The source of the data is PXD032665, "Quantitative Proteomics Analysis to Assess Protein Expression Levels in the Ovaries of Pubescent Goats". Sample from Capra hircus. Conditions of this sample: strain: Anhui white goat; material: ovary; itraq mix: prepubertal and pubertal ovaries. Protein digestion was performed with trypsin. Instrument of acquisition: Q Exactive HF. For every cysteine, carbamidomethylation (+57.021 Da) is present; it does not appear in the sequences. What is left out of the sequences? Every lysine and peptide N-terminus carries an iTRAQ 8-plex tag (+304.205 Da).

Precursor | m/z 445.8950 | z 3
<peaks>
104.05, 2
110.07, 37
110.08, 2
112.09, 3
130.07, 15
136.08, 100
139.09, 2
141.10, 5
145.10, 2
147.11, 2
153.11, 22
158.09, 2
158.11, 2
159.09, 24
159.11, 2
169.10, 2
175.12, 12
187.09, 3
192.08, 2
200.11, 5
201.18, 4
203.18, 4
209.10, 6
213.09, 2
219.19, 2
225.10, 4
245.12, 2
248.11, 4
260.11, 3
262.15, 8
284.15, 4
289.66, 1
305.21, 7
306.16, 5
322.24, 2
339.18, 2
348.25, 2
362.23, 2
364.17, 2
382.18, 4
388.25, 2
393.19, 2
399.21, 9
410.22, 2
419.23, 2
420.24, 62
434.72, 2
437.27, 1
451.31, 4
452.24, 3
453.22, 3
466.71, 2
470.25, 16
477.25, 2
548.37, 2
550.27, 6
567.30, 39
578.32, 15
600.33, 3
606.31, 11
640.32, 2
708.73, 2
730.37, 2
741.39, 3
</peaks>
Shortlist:
#1 DWYPAHSR - 99%
Calculated monoisotopic mass: 1334.6674 Da | Precursor mass error: -3.2 ppm | Bonds covered: 7 of 7 | Precursor neutral mass: 1334.663 Da | Order not shown by the fragments: none
Identified fragments:
- Imm-Y, 136.08
- b1, 420.24
- y5, 567.30
- Imm-H, 110.07
- Imm-W, 159.09
- y4, 470.25
- a2, 578.32
- y1, 175.12
- b2, 606.31
- y3, 399.21
- y2, 262.15
- internal AH, 209.10
- y5-NH3, 550.27
- internal PA-CO, 141.10
- y3²⁺, 200.11
- internal PAH, 306.16
- y3-NH3, 382.18
- internal HS, 225.10
- y5²⁺, 284.15
- y4-NH3, 453.22
- y4-H2O, 452.24
- a3, 741.39
- Imm-R-NH3, 112.09
- internal PA, 169.10
- y1-NH3, 158.09
- y6, 730.37
- y2-NH3, 245.12